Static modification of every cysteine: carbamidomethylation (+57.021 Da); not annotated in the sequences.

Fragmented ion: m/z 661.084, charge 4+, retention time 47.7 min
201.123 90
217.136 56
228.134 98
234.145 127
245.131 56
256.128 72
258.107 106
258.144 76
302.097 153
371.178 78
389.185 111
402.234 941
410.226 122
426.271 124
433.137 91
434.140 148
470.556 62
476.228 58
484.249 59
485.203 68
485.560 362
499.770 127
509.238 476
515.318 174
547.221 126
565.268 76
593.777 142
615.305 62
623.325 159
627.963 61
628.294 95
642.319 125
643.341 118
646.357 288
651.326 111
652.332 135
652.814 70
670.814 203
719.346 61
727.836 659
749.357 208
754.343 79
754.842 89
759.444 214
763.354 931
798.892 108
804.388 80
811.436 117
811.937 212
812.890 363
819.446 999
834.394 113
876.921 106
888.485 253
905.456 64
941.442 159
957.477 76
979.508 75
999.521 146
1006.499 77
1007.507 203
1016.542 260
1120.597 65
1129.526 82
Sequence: GRPAPGFHHGDGPGNAVQEIMIPASK with an M+1 precursor
Match confidence: 90%
Modifications: none; Elemental formula: C115H178N36O34S; Theoretical neutral mass: 2639.3027 Da; Intensity explained: 60%; Bond coverage: 13 of 25; Observed mass: 2640.307 Da (M+1 peak)
Annotation:
y4: 402.234
b16^2+: 763.354
b15^2+: 727.836
b16^3+: 509.238
b17^2+: 812.890
b15^3+: 485.560
y6: 646.357
y9: 1016.542
y8: 888.485
y7: 759.444
b14^2+: 670.814
y5: 515.318
b19^2+: 941.442
y9-17: 999.521
b12^2+: 593.777
y9-18^2+: 499.770
y2: 234.145
b18^2+: 876.921
int(QE): 258.107
int(VQ): 228.134
b19^3+ isotope: 628.294
b16-17^2+: 754.842
b11: 1129.526
b16-18^2+: 754.343
b11^2+: 565.268
b9: 957.477
int(PAS): 256.128
b19^3+: 627.963
int(IM-28): 217.136
int(IM): 245.131
Another precursor seems to contribute: ISLGMPVGPNAHK, charge 2, m/z 660.86; its peaks: b2 201.123, y6 623.325, y8 819.446, y10 1007.507, y11 1120.597

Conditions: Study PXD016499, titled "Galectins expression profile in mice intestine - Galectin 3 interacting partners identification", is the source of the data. Sample: Mus musculus. Conditions of this sample: strain: C57BL/6; material: jejunum enterocytes. enzyme=trypsin. The fragmentation method was HCD.